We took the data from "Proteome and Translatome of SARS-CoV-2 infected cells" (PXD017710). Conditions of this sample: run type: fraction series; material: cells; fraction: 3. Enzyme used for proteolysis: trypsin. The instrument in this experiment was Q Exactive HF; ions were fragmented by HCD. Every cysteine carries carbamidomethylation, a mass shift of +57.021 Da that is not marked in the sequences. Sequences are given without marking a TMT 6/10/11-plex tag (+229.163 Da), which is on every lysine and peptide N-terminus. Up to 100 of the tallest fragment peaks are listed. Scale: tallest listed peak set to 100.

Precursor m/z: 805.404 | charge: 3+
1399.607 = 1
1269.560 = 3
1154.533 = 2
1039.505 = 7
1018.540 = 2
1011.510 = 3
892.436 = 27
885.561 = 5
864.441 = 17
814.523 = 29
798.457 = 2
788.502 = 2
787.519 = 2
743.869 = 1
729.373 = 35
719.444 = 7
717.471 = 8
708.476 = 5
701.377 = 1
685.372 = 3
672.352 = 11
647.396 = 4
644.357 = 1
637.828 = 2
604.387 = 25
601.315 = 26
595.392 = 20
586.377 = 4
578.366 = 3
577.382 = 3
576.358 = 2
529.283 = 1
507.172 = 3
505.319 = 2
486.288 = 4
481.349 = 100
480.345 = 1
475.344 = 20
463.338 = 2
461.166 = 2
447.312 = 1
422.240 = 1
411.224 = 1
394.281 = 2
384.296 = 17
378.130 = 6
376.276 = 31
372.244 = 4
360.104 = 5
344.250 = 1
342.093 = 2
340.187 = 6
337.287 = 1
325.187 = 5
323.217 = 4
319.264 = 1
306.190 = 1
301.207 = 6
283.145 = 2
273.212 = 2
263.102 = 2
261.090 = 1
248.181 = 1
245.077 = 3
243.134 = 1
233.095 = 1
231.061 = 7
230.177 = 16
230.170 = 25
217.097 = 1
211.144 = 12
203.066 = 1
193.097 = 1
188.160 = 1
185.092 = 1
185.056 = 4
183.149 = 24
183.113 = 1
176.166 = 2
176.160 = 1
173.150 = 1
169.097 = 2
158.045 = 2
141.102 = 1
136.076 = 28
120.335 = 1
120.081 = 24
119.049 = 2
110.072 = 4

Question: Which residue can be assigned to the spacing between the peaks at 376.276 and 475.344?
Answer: Spacing 99.068 -> valine (V), residue mass 99.068.

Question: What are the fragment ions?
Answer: immonium F (120.08) | immonium Y (136.08) | int. AP-CO (141.10) | int. AP (169.10) | int. PI-CO (183.15) | int. N[+0.9840]D-CO (203.07) | int. PI (211.14) | tag ion (230.17) | int. N[+0.9840]D (231.06) | int. EM-CO (233.10) | int. IE (243.13) | int. DE (245.08) | int. EM (261.09) | int. FN[+0.9840] (263.10) | a1 (273.21) | b1 (301.21) | int. PIE (340.19) | int. N[+0.9840]DE-H2O (342.09) | a2 (344.25) | int. N[+0.9840]DE (360.10) | b2 (372.24) | y1 (376.28) | int. FN[+0.9840]D (378.13) | int. APIE (411.22) | y2 (475.34) | b3 (486.29) | int. FN[+0.9840]DE (507.17) | y3-H2O (586.38) | b4 (601.32) | y3 (604.39) | a5 (644.36) | b5 (672.35) | a6 (701.38) | y4 (717.47) | b6 (729.37) | y5 (814.52) | a7 (864.44) | y6 (885.56) | b7 (892.44) | a8 (1011.51) | b8 (1039.51) | b9 (1154.53) | b10 (1269.56)

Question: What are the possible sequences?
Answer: AANDAGYFN[+0.9840]DEMAPIEVK - 99%

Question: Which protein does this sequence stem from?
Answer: 3-ketoacyl-CoA thiolase, mitochondrial (ACAA2, P42765), residues 192 to 209.